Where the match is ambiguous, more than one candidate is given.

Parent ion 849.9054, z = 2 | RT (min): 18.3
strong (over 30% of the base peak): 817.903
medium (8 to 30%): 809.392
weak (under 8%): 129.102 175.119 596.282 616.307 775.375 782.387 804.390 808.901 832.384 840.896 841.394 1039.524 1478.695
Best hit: RFYEQM(+15.99)NGPVAGASR
How sure: 0.60
Precursor neutral mass: 1697.796 Da
Fragment matches: 175.12 y1; 596.28 b4; 817.90 prec-CH4SO++; 840.90 prec-H2O++; 841.39 prec-NH3++; 1039.52 y11-CH4SO; 1478.70 y14-CH4SO

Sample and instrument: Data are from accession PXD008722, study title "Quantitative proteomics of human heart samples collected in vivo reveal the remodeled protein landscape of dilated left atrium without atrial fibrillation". Organism of origin: Homo sapiens. Experimental condition: material: right atrium biopsy; clinical group: mitral valve regurgitation; fraction: 6. Proteins were cut into peptides with trypsin. For these measurements the instrument was Q Exactive and fragmentation was done by HCD.